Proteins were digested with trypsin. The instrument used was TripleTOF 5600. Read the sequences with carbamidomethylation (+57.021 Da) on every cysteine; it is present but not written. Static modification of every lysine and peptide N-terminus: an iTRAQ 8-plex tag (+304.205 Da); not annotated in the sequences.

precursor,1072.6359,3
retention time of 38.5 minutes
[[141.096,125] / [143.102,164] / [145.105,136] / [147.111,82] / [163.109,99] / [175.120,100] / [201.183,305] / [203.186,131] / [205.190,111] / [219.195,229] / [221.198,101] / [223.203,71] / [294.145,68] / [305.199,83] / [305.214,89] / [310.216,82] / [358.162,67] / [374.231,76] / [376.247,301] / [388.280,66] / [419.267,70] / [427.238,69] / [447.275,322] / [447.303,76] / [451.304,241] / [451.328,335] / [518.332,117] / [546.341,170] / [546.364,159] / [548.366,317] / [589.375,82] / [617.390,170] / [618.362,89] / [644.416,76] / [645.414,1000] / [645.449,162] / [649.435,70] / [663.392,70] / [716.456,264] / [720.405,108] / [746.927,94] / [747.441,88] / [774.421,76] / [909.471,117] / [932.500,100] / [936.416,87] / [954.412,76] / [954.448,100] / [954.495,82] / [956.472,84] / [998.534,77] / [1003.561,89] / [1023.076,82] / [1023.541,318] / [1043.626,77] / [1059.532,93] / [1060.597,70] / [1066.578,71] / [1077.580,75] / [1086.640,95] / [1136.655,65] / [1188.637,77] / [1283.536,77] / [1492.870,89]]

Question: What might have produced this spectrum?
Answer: AAVAWEAGKPLVIEEVEVAPPK (99%)

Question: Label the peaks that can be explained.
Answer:
376.25	b1
447.28	b2
546.36	b3
548.37	y2
617.39	b4
645.41	y3
716.46	y4
746.93	b9(2+)
932.50	b6
1003.56	b7
1043.63	y7
1136.66	b16(2+)
1492.87	b9